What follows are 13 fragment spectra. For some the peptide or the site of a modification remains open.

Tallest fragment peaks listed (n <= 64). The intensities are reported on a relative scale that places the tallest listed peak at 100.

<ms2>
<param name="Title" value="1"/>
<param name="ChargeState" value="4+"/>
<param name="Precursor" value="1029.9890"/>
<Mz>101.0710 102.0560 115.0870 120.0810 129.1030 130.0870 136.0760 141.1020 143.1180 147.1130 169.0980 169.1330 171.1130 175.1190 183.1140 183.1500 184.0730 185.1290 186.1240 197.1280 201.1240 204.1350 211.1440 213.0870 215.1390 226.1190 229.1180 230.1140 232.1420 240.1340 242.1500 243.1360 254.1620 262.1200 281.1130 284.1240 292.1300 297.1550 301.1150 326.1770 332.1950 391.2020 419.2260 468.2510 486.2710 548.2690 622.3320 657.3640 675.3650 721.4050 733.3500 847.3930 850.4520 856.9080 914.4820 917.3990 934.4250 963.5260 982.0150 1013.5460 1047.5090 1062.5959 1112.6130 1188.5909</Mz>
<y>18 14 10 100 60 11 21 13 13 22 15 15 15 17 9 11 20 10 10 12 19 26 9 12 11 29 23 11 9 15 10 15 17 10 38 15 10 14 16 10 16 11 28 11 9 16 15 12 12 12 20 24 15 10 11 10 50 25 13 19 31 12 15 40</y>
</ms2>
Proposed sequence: FDALDRPVVVES(ph)DSEAIQYVAGGDLETILSNGQESGAGK 0.45; alternatively FDALDRPVVVESDS(ph)EAIQYVAGGDLETILSNGQESGAGK 0.40
Peak assignments for the first candidate: 101.0710 (Q immonium), 102.0560 (E immonium), 120.0810 (F immonium), 129.1030 (y_1-H2O), 130.0870 (y_1-NH3), 136.0760 (Y immonium), 147.1130 (y_1), 186.1240 (y_2-H2O), 204.1350 (y_2), 301.1150 (internal AGGD), 332.1950 (y_4), 391.2020 (internal QYV), 419.2260 (y_5), 548.2690 (y_6), 733.3500 (y_8), 847.3930 (y_9), 856.9080 (b_16-H3PO4++), 914.4820 (b_8), 917.3990 (y_10-NH3), 934.4250 (y_10), 1013.5460 (b_9), 1047.5090 (y_11), 1112.6130 (b_10)

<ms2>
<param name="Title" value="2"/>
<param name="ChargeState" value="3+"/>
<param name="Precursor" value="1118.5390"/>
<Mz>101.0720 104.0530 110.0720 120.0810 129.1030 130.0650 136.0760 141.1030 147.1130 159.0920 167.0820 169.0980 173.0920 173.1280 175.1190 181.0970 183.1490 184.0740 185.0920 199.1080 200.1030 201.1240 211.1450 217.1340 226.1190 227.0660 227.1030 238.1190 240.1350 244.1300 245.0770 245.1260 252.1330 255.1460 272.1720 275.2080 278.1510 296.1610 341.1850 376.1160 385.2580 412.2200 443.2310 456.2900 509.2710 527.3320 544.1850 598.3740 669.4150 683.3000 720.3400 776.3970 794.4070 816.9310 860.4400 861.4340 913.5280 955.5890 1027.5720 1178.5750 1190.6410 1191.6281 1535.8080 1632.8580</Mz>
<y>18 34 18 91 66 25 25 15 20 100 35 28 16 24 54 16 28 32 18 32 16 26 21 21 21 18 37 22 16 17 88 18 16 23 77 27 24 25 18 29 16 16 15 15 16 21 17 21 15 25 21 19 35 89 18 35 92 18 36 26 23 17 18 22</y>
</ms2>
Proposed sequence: SIAAS(ph)PPTSPGPTQSDFPPTFYNPFAAAAIPR 0.45; alternatively SIAASPPTS(ph)PGPTQSDFPPTFYNPFAAAAIPR 0.35; alternatively SIAASPPT(ph)SPGPTQSDFPPTFYNPFAAAAIPR 0.05; alternatively SIAASPPTSPGPTQS(ph)DFPPTFYNPFAAAAIPR 0.05
Peak assignments for the first candidate: 101.0720 (Q immonium), 120.0810 (F immonium), 136.0760 (Y immonium), 173.1280 (a_2), 175.1190 (y_1), 201.1240 (b_2), 252.1330 (internal PGP), 255.1460 (y_2-NH3), 272.1720 (y_2), 278.1510 (internal PPT-H2O), 296.1610 (internal PPT), 385.2580 (y_3), 412.2200 (b_5-H3PO4), 443.2310 (internal FPPT), 456.2900 (y_4), 509.2710 (b_6-H3PO4), 527.3320 (y_5), 598.3740 (y_6), 669.4150 (y_7), 720.3400 (internal PPTFYN), 794.4070 (b_9-H3PO4), 816.9310 (y_15++), 913.5280 (y_9), 1027.5720 (y_10), 1190.6410 (y_11), 1535.8080 (y_14), 1632.8580 (y_15)

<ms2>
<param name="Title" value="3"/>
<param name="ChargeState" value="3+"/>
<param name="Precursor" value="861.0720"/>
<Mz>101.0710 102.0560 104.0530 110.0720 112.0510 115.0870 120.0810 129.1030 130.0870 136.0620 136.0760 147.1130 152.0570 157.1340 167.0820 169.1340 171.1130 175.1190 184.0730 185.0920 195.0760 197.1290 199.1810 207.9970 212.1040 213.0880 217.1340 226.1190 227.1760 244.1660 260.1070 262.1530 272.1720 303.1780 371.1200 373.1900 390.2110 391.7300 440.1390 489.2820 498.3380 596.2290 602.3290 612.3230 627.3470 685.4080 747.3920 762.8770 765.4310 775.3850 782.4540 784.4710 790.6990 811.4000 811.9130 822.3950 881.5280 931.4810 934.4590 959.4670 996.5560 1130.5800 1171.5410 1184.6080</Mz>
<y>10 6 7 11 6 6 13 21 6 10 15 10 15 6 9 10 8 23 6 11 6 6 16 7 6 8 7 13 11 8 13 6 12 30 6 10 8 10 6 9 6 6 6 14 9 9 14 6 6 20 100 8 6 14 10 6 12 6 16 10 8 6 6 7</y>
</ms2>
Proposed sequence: RQQAQYPSPDIS(ph)PVSTQSIDQR 0.90
Peak assignments: 101.0710 (Q immonium), 136.0760 (Y immonium), 175.1190 (y_1), 303.1780 (y_2), 612.3230 (b_5), 747.3920 (a_6), 775.3850 (b_6), 931.4810 (a_8), 934.4590 (y_8), 959.4670 (b_8), 1130.5800 (y_10), 1171.5410 (b_10)

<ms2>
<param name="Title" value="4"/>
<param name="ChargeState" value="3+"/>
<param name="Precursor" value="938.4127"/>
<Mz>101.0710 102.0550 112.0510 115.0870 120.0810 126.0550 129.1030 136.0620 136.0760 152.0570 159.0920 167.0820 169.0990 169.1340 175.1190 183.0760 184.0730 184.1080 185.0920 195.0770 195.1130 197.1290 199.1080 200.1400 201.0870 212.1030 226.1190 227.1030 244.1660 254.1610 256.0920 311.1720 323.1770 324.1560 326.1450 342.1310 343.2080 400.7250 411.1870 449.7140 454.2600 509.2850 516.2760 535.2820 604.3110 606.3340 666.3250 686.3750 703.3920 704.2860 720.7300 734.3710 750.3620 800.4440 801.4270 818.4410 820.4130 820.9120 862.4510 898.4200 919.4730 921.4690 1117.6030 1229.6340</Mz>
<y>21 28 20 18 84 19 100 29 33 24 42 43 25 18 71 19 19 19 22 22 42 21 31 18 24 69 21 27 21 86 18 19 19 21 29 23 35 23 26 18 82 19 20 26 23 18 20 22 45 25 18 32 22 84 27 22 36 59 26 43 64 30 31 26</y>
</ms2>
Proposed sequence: DSASSFTAPSPPTAAS(ph)FVNPPPPS(ph)PAR 0.15; alternatively DSASSFTAPS(ph)PPTAASFVNPPPPS(ph)PAR 0.15; alternatively DSASS(ph)FTAPSPPTAASFVNPPPPS(ph)PAR 0.05; alternatively DSAS(ph)SFTAPSPPTAASFVNPPPPS(ph)PAR 0.05
Peak assignments for the first candidate: 120.0810 (F immonium), 175.1190 (y_1), 256.0920 (b_3-H2O), 311.1720 (internal VNP), 343.2080 (y_3), 400.7250 (y_8-H3PO4++), 449.7140 (y_8++), 509.2850 (y_5-H3PO4), 606.3340 (y_6-H3PO4), 703.3920 (y_7-H3PO4), 704.2860 (y_12-H2O++), 800.4440 (y_8-H3PO4), 898.4200 (y_8)

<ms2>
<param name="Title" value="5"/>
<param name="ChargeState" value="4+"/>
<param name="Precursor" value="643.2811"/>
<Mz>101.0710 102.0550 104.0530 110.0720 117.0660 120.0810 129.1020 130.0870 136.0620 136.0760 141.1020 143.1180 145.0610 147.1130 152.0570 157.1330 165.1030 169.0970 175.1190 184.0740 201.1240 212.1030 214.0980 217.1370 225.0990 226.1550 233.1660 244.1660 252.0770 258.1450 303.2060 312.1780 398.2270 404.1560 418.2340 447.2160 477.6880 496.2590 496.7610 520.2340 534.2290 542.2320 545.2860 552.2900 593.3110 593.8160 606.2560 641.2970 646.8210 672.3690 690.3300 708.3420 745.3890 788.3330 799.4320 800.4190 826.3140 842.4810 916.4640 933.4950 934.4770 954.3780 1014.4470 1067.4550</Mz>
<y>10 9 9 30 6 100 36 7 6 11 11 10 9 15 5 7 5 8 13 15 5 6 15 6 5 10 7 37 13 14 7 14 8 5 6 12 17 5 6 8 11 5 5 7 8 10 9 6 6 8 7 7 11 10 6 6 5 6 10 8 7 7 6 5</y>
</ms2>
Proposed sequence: SGIFSSHHDDQLVSS(ph)PSQRT(ph)PK 0.45; alternatively SGIFSSHHDDQLVS(ph)SPSQRT(ph)PK 0.25; alternatively SGIFSSHHDDQLVSS(ph)PS(ph)QRTPK 0.15; alternatively SGIFSSHHDDQLVS(ph)SPS(ph)QRTPK 0.05
Peak assignments for the first candidate: 101.0710 (Q immonium), 110.0720 (H immonium), 117.0660 (a_2), 120.0810 (F immonium), 129.1020 (y_1-H2O), 130.0870 (y_1-NH3), 145.0610 (b_2), 147.1130 (y_1), 226.1550 (y_2-H2O), 244.1660 (y_2), 258.1450 (b_3), 398.2270 (y_7-H3PO4++), 447.2160 (y_7++), 542.2320 (b_10++), 606.2560 (b_11++)

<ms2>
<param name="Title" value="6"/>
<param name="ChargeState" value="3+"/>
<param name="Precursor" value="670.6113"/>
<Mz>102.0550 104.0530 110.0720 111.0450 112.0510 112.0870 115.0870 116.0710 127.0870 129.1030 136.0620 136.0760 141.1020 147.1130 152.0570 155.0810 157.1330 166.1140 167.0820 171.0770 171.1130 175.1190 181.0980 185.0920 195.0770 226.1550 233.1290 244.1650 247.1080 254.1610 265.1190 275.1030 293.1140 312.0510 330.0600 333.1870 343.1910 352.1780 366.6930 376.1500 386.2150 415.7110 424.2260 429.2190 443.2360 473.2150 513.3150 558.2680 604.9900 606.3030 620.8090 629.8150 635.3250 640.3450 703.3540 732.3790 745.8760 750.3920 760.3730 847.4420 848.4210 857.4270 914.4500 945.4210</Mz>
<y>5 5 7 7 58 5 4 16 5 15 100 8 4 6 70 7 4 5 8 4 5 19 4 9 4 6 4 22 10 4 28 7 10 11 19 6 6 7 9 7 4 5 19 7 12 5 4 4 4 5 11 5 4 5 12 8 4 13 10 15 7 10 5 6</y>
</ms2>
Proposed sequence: AS(ph)PGPSEDSSTGPGPYGPNR 0.25; alternatively ASPGPSEDSS(ph)TGPGPYGPNR 0.20; alternatively ASPGPSEDSST(ph)GPGPYGPNR 0.15; alternatively ASPGPSEDS(ph)STGPGPYGPNR 0.15
Peak assignments for the first candidate: 102.0550 (E immonium), 112.0870 (R-NH3 immonium), 136.0760 (Y immonium), 175.1190 (y_1), 352.1780 (y_6++), 386.2150 (y_3), 429.2190 (y_8++), 443.2360 (y_4), 606.3030 (y_5), 703.3540 (y_6), 760.3730 (y_7), 857.4270 (y_8), 914.4500 (y_9)

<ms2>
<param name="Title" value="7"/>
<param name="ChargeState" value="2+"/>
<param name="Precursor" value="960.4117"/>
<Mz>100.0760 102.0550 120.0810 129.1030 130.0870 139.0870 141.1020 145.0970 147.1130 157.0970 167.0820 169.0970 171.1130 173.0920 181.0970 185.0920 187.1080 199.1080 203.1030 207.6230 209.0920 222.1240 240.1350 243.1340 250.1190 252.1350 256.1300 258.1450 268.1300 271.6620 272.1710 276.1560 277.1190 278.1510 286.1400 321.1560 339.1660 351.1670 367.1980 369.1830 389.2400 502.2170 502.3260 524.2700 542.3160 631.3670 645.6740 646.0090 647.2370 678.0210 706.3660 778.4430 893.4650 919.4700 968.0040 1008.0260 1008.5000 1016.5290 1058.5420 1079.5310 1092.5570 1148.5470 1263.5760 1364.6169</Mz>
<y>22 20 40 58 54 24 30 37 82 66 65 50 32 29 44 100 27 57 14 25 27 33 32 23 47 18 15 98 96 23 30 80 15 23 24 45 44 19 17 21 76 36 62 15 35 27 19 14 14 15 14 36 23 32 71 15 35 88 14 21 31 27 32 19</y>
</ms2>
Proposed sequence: ATPSTTDS(ph)ADDFELLEK 0.95
Peak assignments: 102.0550 (E immonium), 120.0810 (F immonium), 129.1030 (y_1-H2O), 130.0870 (y_1-NH3), 145.0970 (a_2), 147.1130 (y_1), 173.0920 (b_2), 252.1350 (b_3-H2O), 258.1450 (y_2-H2O), 268.1300 (internal TPS-H2O), 276.1560 (y_2), 286.1400 (internal TPS), 339.1660 (b_4-H2O), 389.2400 (y_3), 502.2170 (internal PSTTD), 502.3260 (y_4), 631.3670 (y_5), 778.4430 (y_6), 893.4650 (y_7), 1008.5000 (y_8), 1079.5310 (y_9), 1148.5470 (y_10-H3PO4), 1263.5760 (y_11-H3PO4), 1364.6169 (y_12-H3PO4)

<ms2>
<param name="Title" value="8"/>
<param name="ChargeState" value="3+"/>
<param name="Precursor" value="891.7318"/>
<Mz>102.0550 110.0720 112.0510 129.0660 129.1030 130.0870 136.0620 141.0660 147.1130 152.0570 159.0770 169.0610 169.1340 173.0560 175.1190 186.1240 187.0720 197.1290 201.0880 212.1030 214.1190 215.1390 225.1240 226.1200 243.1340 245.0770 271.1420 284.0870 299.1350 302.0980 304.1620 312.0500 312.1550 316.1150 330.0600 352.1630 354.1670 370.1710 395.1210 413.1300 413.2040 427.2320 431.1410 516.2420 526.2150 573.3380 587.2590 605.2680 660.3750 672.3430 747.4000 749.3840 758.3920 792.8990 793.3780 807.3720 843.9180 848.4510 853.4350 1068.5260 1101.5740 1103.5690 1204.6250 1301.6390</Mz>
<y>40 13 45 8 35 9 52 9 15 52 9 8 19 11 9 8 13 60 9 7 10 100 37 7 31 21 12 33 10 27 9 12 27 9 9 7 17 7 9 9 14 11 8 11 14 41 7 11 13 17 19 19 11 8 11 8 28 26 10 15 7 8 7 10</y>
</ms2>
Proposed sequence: ELEGDEAGTGTPVDTSS(ph)VTSSPSNKK 0.45; alternatively ELEGDEAGTGTPVDTS(ph)SVTSSPSNKK 0.35; alternatively ELEGDEAGTGTPVDT(ph)SSVTSSPSNKK 0.05
Peak assignments for the first candidate: 102.0550 (a_1), 129.1030 (y_1-H2O), 130.0870 (y_1-NH3), 147.1130 (y_1), 215.1390 (a_2), 225.1240 (b_2-H2O), 243.1340 (b_2), 284.0870 (internal EGD-H2O), 299.1350 (internal PSN), 302.0980 (internal EGD), 312.1550 (internal PVD), 316.1150 (internal DEA), 354.1670 (b_3-H2O), 413.2040 (internal TPVD), 427.2320 (internal PSNK), 431.1410 (internal EGDE), 526.2150 (b_5-H2O), 573.3380 (y_5), 660.3750 (y_6), 747.4000 (y_7), 758.3920 (y_15-H3PO4++), 807.3720 (y_15++), 848.4510 (y_8), 1103.5690 (y_11-H3PO4), 1204.6250 (y_12-H3PO4)

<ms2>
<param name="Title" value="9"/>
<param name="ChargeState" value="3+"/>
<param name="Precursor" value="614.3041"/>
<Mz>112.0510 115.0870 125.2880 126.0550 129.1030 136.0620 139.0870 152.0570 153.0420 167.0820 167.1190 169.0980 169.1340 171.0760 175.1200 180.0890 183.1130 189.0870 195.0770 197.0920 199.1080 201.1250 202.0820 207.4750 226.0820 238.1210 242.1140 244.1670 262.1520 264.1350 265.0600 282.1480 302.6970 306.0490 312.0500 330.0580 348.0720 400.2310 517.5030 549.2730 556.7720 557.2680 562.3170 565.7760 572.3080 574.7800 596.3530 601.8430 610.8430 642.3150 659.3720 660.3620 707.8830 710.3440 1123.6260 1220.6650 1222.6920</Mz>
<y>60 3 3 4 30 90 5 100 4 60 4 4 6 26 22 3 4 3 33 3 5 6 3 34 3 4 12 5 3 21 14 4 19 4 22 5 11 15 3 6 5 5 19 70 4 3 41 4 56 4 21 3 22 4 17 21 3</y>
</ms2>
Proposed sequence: STAPS(ph)PPPSAGSKPVPQR 0.65; alternatively S(ph)TAPSPPPSAGSKPVPQR 0.15; alternatively ST(ph)APSPPPSAGSKPVPQR 0.10
Peak assignments for the first candidate: 171.0760 (b_2-H2O), 175.1200 (y_1), 189.0870 (b_2), 242.1140 (b_3-H2O), 264.1350 (internal PPS-H2O), 282.1480 (internal PPS), 400.2310 (y_3), 562.3170 (y_11++), 596.3530 (y_5), 601.8430 (y_12-H2O++), 610.8430 (y_12++), 659.3720 (y_13++), 1123.6260 (y_11), 1220.6650 (y_12)

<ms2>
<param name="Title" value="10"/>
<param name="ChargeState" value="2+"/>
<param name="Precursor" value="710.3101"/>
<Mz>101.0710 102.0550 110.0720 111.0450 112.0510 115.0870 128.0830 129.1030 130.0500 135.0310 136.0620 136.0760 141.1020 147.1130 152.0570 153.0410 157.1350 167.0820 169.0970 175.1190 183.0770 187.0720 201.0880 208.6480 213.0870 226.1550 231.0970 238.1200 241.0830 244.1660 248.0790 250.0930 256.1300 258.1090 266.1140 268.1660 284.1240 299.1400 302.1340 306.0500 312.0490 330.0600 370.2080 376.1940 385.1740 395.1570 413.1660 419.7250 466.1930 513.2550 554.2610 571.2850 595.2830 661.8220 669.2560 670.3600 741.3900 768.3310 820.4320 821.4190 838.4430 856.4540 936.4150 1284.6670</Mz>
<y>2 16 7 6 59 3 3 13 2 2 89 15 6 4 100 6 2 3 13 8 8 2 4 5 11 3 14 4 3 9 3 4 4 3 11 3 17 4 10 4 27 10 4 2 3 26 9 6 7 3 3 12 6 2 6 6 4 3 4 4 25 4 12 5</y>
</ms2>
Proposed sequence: (pyro)-QATEAPAVSNGS(ph)PK 0.90; alternatively (pyro)-QATEAPAVS(ph)NGSPK 0.10
Peak assignments for the first candidate: 101.0710 (Q immonium), 102.0550 (E immonium), 129.1030 (y_1-H2O), 147.1130 (y_1), 183.0770 (b_2), 226.1550 (y_2-H2O), 244.1660 (y_2), 256.1300 (a_3), 266.1140 (b_3-H2O), 268.1660 (internal PAV), 284.1240 (b_3), 302.1340 (internal ATE), 370.2080 (y_4-H3PO4), 385.1740 (a_4), 395.1570 (b_4-H2O), 413.1660 (b_4), 419.7250 (y_9-H3PO4++), 466.1930 (b_5-H2O), 571.2850 (y_6-H3PO4), 669.2560 (y_6), 670.3600 (y_7-H3PO4), 741.3900 (y_8-H3PO4), 768.3310 (y_7), 838.4430 (y_9-H3PO4), 936.4150 (y_9)

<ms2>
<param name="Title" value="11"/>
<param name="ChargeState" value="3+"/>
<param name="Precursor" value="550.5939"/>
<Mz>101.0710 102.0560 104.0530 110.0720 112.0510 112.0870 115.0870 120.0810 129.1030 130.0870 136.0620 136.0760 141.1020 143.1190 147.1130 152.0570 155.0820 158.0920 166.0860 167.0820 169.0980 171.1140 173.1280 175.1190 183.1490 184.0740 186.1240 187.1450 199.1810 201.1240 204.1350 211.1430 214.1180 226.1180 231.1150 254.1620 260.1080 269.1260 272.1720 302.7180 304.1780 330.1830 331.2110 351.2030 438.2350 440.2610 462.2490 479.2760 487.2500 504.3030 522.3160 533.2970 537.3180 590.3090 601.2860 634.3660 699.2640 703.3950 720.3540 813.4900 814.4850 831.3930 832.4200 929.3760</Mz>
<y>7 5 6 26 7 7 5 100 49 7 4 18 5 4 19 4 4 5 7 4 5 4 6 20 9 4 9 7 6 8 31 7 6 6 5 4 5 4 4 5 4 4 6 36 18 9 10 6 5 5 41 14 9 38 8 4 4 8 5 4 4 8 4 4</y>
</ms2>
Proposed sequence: RFS(ph)NGGFTLGAMVGR 0.98
Peak assignments: 104.0530 (M immonium), 112.0870 (R-NH3 immonium), 120.0810 (F immonium), 158.0920 (y_1-NH3), 175.1190 (y_1), 260.1080 (internal GAM), 304.1780 (b_2), 331.2110 (y_3), 462.2490 (y_4), 487.2500 (b_4-H3PO4), 533.2970 (y_5), 590.3090 (y_6), 601.2860 (b_6-H3PO4), 699.2640 (b_6), 703.3950 (y_7), 929.3760 (b_8-H2O)

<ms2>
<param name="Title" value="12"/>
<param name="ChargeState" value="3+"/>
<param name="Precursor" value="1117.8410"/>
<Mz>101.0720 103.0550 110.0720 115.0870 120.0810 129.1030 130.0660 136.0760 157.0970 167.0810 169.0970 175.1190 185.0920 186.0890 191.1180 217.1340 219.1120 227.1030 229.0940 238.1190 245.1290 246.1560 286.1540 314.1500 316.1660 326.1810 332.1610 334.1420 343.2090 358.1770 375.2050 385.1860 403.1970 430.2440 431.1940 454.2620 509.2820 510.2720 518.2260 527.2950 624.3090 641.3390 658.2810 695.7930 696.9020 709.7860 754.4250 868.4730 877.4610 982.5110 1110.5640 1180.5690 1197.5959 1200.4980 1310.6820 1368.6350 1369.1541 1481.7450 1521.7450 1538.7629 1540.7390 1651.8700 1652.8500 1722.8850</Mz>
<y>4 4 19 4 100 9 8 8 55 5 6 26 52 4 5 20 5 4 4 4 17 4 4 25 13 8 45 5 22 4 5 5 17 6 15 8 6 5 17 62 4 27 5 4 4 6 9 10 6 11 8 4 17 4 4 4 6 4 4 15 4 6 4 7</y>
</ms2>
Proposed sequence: SPFADGTSNGS(ph)YDHLALGGNLSQNNLNPSPAR 0.50; alternatively SPFADGTS(ph)NGSYDHLALGGNLSQNNLNPSPAR 0.35; alternatively SPFADGT(ph)SNGSYDHLALGGNLSQNNLNPSPAR 0.10
Peak assignments for the first candidate: 101.0720 (Q immonium), 110.0720 (H immonium), 120.0810 (F immonium), 136.0760 (Y immonium), 157.0970 (a_2), 167.0810 (b_2-H2O), 169.0970 (internal PA), 175.1190 (y_1), 185.0920 (b_2), 191.1180 (internal FA-CO), 217.1340 (internal PF-CO), 219.1120 (internal FA), 229.0940 (internal NN), 245.1290 (internal PF), 246.1560 (y_2), 314.1500 (b_3-H2O), 316.1660 (internal PFA), 326.1810 (y_3-NH3), 332.1610 (b_3), 334.1420 (internal FAD), 343.2090 (y_3), 375.2050 (a_4), 385.1860 (b_4-H2O), 403.1970 (b_4), 430.2440 (y_4), 431.1940 (internal PFAD), 509.2820 (y_5-H2O), 510.2720 (y_5-NH3), 518.2260 (b_5), 527.2950 (y_5), 624.3090 (y_6-NH3), 641.3390 (y_6), 658.2810 (b_7-H2O), 709.7860 (b_14-H3PO4++), 754.4250 (y_7), 868.4730 (y_8), 982.5110 (y_9), 1110.5640 (y_10), 1180.5690 (y_11-NH3), 1197.5959 (y_11), 1310.6820 (y_12), 1481.7450 (y_14), 1521.7450 (y_15-NH3), 1538.7629 (y_15), 1651.8700 (y_16), 1722.8850 (y_17)

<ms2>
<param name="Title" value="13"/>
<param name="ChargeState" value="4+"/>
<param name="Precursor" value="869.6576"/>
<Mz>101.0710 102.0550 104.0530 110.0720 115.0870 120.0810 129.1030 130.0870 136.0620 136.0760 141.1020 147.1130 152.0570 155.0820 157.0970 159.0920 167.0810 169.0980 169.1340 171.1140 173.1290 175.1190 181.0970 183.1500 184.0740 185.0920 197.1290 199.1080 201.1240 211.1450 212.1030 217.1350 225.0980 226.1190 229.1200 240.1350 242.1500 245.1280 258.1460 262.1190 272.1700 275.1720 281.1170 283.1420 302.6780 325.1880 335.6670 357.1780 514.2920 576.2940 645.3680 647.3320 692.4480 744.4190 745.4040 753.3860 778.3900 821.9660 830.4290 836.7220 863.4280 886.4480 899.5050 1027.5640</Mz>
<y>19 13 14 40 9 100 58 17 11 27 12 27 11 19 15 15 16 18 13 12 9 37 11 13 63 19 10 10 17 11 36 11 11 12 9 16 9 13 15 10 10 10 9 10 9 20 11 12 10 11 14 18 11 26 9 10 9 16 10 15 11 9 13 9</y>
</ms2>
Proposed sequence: KSNPNS(ph)PATVEPNLLEADFDDGGPSVVEQIQK 0.50; alternatively KS(ph)NPNSPATVEPNLLEADFDDGGPSVVEQIQK 0.05
Peak assignments for the first candidate: 101.0710 (Q immonium), 102.0550 (E immonium), 120.0810 (F immonium), 129.1030 (y_1-H2O), 130.0870 (y_1-NH3), 147.1130 (y_1), 199.1080 (b_2-NH3), 212.1030 (internal GGP), 258.1460 (y_2-NH3), 275.1720 (y_2), 325.1880 (internal PNL), 357.1780 (internal VEQ), 514.2920 (y_9++), 645.3680 (y_5), 744.4190 (y_6), 778.3900 (b_8-H3PO4), 1027.5640 (y_9)

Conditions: The analysed material came from Neurospora crassa. The proteins had been digested by trypsin. MS used: Q Exactive.